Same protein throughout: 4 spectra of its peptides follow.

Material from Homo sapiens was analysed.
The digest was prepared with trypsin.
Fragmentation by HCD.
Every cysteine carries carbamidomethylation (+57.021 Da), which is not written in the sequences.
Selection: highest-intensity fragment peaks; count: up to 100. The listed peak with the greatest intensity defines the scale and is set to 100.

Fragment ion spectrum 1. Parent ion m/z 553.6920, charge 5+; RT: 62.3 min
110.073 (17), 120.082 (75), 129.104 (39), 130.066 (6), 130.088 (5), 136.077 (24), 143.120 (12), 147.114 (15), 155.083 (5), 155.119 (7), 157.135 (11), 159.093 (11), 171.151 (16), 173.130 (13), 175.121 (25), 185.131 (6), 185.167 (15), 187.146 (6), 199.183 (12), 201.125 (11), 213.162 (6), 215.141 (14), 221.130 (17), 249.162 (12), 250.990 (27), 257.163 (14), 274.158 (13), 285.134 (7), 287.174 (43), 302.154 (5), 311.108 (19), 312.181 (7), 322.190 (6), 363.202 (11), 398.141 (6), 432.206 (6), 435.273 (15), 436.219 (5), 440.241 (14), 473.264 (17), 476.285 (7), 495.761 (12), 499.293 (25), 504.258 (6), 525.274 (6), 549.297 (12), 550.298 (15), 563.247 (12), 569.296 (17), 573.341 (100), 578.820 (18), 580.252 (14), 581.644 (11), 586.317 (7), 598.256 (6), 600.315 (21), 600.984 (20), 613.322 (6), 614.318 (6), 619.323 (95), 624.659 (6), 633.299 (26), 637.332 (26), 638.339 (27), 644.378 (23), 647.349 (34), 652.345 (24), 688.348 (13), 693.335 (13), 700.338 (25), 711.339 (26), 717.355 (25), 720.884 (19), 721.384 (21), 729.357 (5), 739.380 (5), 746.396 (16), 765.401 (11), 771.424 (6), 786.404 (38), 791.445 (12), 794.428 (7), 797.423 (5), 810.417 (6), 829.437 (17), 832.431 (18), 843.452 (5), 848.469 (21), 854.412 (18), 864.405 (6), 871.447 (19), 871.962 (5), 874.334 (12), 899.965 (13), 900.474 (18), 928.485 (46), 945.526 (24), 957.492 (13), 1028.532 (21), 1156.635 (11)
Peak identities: 619.323 (y16+++), 120.082 (imm(F)), 928.485 (y16++), 786.404 (y12++), 647.349 (y10++), 638.339 (y10-H2O++), 711.339 (b6+), 175.121 (y1+), 136.077 (imm(Y)), 652.345 (y17+++), 1028.532 (y8+), 600.315 (y15+++), 721.384 (y11++ iso1), 311.108 (b2+), 720.884 (y11++), 871.447 (y14++), 578.820 (y9++), 900.474 (y15++ iso1), 829.437 (y6+), 110.073 (imm(H)), 580.252 (b5-H2O+), 440.241 (y3+), 899.965 (y15++), 693.335 (b6-H2O+), 957.492 (y7+), 1156.635 (y9+), 312.181 (y2+), 398.141 (b3+), 598.256 (b5+), 810.417 (b7+), 302.154 (internal GLM)
Potential peptides:
1. M[+15.9949]YSSILVVGGGLMFHKAQEFLQHR (confident, 99%)

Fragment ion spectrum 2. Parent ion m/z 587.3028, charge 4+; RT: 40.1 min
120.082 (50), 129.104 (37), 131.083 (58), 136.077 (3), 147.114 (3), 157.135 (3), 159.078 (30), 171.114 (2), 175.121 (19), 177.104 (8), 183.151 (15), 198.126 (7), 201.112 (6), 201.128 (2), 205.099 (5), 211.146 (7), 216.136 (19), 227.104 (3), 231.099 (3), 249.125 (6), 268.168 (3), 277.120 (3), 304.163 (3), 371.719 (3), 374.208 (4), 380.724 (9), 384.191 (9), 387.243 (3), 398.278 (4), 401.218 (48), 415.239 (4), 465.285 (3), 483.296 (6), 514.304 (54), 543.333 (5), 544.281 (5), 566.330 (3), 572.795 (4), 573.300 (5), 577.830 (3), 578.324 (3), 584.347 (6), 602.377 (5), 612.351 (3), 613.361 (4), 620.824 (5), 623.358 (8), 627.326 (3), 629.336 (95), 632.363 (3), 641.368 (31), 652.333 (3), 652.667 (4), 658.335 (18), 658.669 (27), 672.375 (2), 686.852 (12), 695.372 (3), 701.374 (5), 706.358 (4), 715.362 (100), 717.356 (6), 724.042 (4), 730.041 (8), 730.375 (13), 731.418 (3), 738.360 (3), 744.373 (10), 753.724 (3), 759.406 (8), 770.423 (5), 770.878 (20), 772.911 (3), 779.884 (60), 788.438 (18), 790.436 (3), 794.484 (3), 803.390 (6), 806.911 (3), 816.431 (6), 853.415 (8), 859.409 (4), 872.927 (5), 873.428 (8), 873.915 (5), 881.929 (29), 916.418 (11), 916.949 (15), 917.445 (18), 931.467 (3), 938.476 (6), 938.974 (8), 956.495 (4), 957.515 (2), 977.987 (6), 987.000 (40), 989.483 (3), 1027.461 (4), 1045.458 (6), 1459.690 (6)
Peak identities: 715.362 (y13++), 629.336 (y5+), 779.884 (y14++), 131.083 (a2+), 514.304 (y4+), 120.082 (imm(F)), 401.218 (y3+), 987.000 (y18++), 641.368 (b7+), 159.078 (b2+), 881.929 (y16++), 658.669 (y18+++ iso1), 770.878 (y14-H2O++), 216.136 (internal SK), 175.121 (y1+), 917.445 (b18++ iso1), 788.438 (b8+), 658.335 (y18+++), 183.151 (internal PI-CO), 916.949 (b18++), 730.375 (y20+++ iso1), 686.852 (y12++), 384.191 (y3-NH3+), 938.974 (y17++ iso1), 623.358 (b7-H2O+), 730.041 (y20+++), 853.415 (y15++), 177.104 (internal GF-CO), 873.428 (y16-H2O++ iso1), 211.146 (internal PI), 198.126 (internal SK-H2O), 584.347 (b6+), 201.112 (y3++), 938.476 (y17++), 803.390 (y7+), 977.987 (y18-H2O++), 249.125 (internal FE-CO), 872.927 (y16-H2O++), 544.281 (b16+++), 770.423 (b8-H2O+), 620.824 (y11-NH3++), 205.099 (internal GF), 573.300 (y10++ iso1), 706.358 (y13-H2O++), 572.795 (y10++), 415.239 (internal PIGF), 956.495 (b10-H2O+), 374.208 (b4+), 806.911 (b16-H2O++), 277.120 (internal FE), 268.168 (internal PIG), 566.330 (b6-H2O+), 753.724 (y21+++), 227.104 (internal PE), 304.163 (y2+), 171.114 (internal IG)
Potential peptides:
1. SASKPIGFEGDLRGQSSDLPER (confident, 99%)

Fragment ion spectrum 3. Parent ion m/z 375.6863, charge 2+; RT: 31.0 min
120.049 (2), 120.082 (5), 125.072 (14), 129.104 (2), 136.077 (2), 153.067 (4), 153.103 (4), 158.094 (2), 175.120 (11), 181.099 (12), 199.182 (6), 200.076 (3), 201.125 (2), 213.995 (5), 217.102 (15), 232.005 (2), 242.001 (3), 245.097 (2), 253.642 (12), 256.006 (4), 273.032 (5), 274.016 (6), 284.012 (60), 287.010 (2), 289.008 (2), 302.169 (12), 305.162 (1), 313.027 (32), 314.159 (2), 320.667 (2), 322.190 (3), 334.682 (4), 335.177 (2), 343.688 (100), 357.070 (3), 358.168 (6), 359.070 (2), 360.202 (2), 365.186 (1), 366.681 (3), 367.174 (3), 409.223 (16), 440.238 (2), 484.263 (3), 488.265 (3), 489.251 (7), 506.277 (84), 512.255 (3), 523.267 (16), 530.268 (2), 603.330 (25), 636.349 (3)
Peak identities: 343.688 (precursor-CH4SO++), 506.277 (y4+), 603.330 (y5+), 409.223 (y3+), 217.102 (a2+), 253.642 (y4++), 302.169 (y5++), 181.099 (b2-CH4SO+), 175.120 (y1+), 489.251 (y4-NH3+), 120.082 (imm(F)), 367.174 (precursor-NH3++), 488.265 (y4-H2O+), 322.190 (y2+), 512.255 (b5-CH4SO+), 366.681 (precursor-H2O++), 158.094 (y1-NH3+), 314.159 (a3+), 120.049 (a1+), 245.097 (b2+), 305.162 (y2-NH3+), 365.186 (b4-CH4SO+)
Potential peptides:
1. M[+15.9949]PPSFR (confident, 99%)

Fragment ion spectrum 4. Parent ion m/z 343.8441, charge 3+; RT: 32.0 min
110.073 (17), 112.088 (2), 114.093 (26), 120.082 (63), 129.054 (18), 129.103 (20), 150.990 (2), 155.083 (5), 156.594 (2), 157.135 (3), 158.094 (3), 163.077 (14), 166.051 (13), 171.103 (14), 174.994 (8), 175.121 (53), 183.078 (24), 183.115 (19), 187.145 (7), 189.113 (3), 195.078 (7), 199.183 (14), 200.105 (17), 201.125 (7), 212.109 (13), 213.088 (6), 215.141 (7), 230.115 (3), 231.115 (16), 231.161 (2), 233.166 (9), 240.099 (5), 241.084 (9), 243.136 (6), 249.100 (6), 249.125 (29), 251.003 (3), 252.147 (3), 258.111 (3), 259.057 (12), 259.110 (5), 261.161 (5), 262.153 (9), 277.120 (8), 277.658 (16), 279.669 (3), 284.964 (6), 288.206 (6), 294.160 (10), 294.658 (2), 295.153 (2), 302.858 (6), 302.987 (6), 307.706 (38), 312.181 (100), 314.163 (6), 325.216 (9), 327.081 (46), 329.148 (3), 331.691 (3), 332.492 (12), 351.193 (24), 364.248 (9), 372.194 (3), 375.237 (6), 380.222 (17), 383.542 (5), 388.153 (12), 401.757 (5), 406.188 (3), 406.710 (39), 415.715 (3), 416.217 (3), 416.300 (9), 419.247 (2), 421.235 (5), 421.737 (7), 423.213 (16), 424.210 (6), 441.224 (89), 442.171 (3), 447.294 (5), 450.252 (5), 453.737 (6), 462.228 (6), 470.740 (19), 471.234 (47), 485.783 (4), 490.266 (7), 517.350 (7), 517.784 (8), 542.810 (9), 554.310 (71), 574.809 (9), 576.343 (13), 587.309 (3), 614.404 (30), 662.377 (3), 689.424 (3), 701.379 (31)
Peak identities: 312.181 (y2+), 441.224 (y3+), 554.310 (y4+), 120.082 (imm(F)), 175.121 (y1+), 471.234 (y7-NH3++), 406.710 (y6-H2O++), 701.379 (y5+), 249.125 (internal EF-CO), 183.078 (b2-NH3+), 351.193 (y5++), 470.740 (y7-H2O++), 110.073 (imm(H)), 200.105 (b2+), 277.658 (y4++), 423.213 (y3-H2O+), 233.166 (internal FL-CO), 277.120 (internal EF), 215.141 (internal LQ[+0.9840]-CO), 243.136 (internal LQ[+0.9840]), 261.161 (internal FL), 259.110 (internal EF-H2O), 240.099 (internal QE-H2O), 258.111 (internal QE), 416.217 (y6++ iso1), 415.715 (y6++), 329.148 (b3+), 230.115 (internal QE-CO), 158.094 (y1-NH3+), 295.153 (y2-NH3+), 112.088 (imm(R-NH3)), 156.594 (y2++)
Potential peptides:
1. AQEFLQ[+0.9840]HR (confident, 99%)

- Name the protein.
  Actin-related protein 8 (ACTR8, Q9H981).

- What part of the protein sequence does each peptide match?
  SASKPIGFEGDLRGQSSDLPER (444-465), MYSSILVVGGGLMFHKAQEFLQHR (531-554), AQEFLQHR (547-554), MPPSFR (559-564).

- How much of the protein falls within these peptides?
  Coverage by residue: 52 of 624 (8%).